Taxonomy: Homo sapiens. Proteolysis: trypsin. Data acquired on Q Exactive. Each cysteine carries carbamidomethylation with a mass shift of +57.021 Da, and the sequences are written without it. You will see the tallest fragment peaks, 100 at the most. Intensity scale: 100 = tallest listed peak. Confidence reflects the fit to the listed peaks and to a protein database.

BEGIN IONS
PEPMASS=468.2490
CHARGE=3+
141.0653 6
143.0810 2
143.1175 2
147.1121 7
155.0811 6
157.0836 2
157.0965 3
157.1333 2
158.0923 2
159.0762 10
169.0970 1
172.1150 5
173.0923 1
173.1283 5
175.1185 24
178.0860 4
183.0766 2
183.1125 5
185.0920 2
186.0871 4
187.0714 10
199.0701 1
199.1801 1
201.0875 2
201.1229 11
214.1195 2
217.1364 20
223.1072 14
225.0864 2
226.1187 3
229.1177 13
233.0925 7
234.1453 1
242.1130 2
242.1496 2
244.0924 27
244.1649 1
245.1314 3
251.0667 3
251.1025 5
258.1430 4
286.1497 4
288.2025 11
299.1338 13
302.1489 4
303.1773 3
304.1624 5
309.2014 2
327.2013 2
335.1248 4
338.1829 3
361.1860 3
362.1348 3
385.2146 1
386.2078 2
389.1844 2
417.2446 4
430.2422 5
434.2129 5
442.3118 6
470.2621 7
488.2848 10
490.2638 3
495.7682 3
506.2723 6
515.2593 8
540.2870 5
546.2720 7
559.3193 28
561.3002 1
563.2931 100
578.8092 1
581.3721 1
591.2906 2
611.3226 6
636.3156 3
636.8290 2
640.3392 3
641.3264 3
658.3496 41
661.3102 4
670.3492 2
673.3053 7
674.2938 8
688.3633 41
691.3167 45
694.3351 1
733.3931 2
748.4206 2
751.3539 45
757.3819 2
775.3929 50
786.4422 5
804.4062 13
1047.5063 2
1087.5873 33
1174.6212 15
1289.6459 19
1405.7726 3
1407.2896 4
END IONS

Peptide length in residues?
Peptide length = 13 residues.

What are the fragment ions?
m/z 147.1121: y1 +K
m/z 490.2638: y4 +SQQ
m/z 561.3002: y5 +A
m/z 658.3496: y6 +P
m/z 786.4422: y7 +K
m/z 495.7682: y9++ +GF
m/z 1087.5873: y10 +P
m/z 1174.6212: y11 +S
m/z 1289.6459: y12 +D
m/z 229.1177: b2 +ID
m/z 258.1430: y2-NH3
m/z 386.2078: y3-NH3
m/z 640.3392: y6-H2O
m/z 641.3264: y6-NH3
m/z 385.2146: y7-NH3++
m/z 578.8092: y11-H2O++
m/z 636.3156: y12-H2O++
m/z 201.1229: a2

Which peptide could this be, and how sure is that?
IDSPGFKPASQQK
Estimated confidence: near certain, 99%
Runners-up: n/a

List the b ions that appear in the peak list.
b2.

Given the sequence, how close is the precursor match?
Theoretical m/z = 468.2490, thus error = 0.0 ppm.

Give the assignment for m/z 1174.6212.
m/z 1174.6212 is identified as y11, representing the last 11 residues (SPGFKPASQQK), charge 1+.

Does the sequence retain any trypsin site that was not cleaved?
None were missed.